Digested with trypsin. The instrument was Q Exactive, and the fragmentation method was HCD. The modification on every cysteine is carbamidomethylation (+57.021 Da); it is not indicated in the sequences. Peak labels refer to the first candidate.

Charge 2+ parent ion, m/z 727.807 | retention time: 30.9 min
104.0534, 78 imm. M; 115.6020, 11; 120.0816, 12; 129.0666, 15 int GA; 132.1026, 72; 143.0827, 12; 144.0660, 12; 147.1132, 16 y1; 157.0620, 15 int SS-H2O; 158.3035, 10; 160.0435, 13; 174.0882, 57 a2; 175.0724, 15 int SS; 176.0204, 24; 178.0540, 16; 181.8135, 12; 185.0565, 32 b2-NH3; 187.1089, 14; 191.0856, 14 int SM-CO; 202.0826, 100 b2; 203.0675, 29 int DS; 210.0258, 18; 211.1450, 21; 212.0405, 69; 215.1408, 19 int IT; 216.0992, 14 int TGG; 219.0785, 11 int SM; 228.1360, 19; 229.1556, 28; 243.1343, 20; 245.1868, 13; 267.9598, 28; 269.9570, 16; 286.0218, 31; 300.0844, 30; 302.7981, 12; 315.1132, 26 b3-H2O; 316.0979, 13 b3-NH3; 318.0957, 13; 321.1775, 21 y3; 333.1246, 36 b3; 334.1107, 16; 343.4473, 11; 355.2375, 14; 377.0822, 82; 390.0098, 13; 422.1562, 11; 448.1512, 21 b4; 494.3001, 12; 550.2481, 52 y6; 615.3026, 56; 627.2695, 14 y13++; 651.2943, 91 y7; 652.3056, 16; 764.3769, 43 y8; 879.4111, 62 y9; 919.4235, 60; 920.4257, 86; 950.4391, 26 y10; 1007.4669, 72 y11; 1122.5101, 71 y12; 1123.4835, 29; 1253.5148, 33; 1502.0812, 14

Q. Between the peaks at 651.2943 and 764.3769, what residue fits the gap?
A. Spacing 113.0826 -> leucine or isoleucine (L/I), residue mass 113.0841.

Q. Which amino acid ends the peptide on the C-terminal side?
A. It is lysine (K).

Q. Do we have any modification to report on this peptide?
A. No.

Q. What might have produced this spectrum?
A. NSMDGADITGGDSSK (0.99)

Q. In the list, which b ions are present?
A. b2, b3 and b4.

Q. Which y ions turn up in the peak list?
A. y1, y3, y6, y7, y8, y9, y10, y11, y12 and y13.